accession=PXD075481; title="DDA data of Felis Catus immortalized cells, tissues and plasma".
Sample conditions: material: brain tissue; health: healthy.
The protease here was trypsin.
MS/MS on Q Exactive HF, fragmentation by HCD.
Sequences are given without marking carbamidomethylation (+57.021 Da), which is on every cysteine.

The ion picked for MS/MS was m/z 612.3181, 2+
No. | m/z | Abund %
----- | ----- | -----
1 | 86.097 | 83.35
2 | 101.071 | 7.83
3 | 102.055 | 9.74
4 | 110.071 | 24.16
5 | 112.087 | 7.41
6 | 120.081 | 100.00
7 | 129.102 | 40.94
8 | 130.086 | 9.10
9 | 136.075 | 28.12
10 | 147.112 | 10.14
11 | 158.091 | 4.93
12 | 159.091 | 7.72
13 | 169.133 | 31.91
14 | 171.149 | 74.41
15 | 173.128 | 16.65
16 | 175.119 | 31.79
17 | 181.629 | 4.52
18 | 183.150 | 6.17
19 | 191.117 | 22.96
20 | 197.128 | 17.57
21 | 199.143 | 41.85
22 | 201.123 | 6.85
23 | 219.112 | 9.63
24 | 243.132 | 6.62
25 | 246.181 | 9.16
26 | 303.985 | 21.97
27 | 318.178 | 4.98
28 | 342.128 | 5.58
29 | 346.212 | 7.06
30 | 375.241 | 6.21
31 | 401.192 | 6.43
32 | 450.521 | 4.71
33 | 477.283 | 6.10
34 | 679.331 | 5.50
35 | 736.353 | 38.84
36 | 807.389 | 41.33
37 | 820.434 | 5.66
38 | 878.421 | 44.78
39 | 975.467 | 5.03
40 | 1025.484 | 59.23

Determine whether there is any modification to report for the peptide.
Nope.

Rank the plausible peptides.
VVFAAGNFWGR
Confidence: confident, 99%

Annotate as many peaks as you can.
175.119	y1+
679.331	y5+
736.353	y6+
807.389	y7+
878.421	y8+
1025.484	y9+
199.143	b2+
346.212	b3+
158.091	y1-NH3+
401.192	y3-NH3+
975.467	b9-NH3+
171.149	a2+
191.117	int(FA-CO)
219.112	int(FA)
112.087	immonium R-NH3
120.081	immonium F
159.091	immonium W

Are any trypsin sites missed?
None.

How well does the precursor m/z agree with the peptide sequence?
Expected m/z 612.3196; deviation -2.5 ppm.

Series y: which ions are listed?
y1, y5, y6, y7, y8 and y9.

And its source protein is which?
Ornithine aminotransferase (OAT, A0ABI7WPD1), residues 170 to 180.